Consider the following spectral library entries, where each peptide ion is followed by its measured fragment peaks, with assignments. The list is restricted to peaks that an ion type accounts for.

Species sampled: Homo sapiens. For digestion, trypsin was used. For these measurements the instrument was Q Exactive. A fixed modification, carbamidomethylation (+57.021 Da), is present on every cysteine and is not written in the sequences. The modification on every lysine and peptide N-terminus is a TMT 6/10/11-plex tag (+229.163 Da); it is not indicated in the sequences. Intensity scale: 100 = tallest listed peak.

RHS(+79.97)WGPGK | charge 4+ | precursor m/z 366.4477
(433.296, 100) [y2+]  (296.679, 63) [b3-H3PO4++]
(110.071, 49) [immonium H]  (418.229, 41) [b5-H3PO4++]
(376.275, 32) [y1+]  (230.170, 31) [tag ion]
(389.718, 26) [b4-H3PO4++]  (386.270, 17) [b1+]
(262.168, 11) [b2++]  (159.091, 8) [immonium W]
(265.678, 6) [y3++]  (530.349, 5) [y3+]
(506.302, 5) [b2-NH3+]  (467.216, 4) [b5++]
(523.331, 4) [b2+]  (193.639, 4) [b1++]
(253.655, 4) [b2-NH3++]  (592.353, 3) [b3-H3PO4+]
(217.154, 3) [y2++]  (112.087, 2) [immonium R-NH3]
Chance of being right: 0.99

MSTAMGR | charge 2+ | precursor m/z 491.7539
(230.170, 100) [tag ion]  (620.326, 36) [b4+]
(175.119, 35) [y1+]  (549.289, 29) [b3+]
(158.092, 29) [y1-NH3+]  (592.331, 14) [a4+]
(215.114, 13) [y2-NH3+]  (112.087, 12) [immonium R-NH3]
(622.296, 11) [y6+]  (448.241, 11) [b2+]
(242.113, 10) [int STA-H2O]  (361.209, 10) [b1+]
(346.154, 10) [y3-NH3+]  (531.277, 8) [b3-H2O+]
(333.215, 8) [a1+]  (521.295, 7) [a3+]
(751.362, 7) [b5+]  (232.140, 6) [y2+]
(602.313, 6) [b4-H2O+]  (535.266, 4) [y5+]
(434.217, 4) [y4+]  (260.124, 4) [int STA]
(417.192, 4) [y4-NH3+]  (518.241, 3) [y5-NH3+]
(420.247, 3) [a2+]  (430.232, 3) [b2-H2O+]
(363.181, 3) [y3+]  (157.108, 2) [y1-H2O+]
(391.163, 2) [int STAM]
Chance of being right: 0.99

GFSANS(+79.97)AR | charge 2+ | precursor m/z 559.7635
(230.170, 100) [tag ion]  (510.774, 99) [precursor-H3PO4++]
(175.119, 76) [y1+]  (521.291, 31) [b3+]
(158.092, 31) [y1-NH3+]  (592.328, 27) [b4+]
(246.156, 26) [y2+]  (706.371, 25) [b5+]
(287.191, 22) [b1+]  (434.260, 20) [b2+]
(564.333, 16) [a4+]  (112.087, 15) [immonium R-NH3]
(120.081, 15) [immonium F]  (406.264, 14) [a2+]
(493.297, 11) [a3+]  (775.393, 11) [b6-H3PO4+]
(587.289, 10) [y6-H3PO4+]  (259.197, 9) [a1+]
(315.177, 7) [y3-H3PO4+]  (734.360, 7) [y7-H3PO4+]
(255.108, 6) [int SAN-H2O]  (503.281, 5) [b3-H2O+]
(500.257, 5) [y5-H3PO4+]  (229.129, 5) [y2-NH3+]
(574.321, 4) [b4-H2O+]  (157.108, 4) [y1-H2O+]
(429.220, 4) [y4-H3PO4+]  (273.119, 3) [int SAN]
Chance of being right: 0.99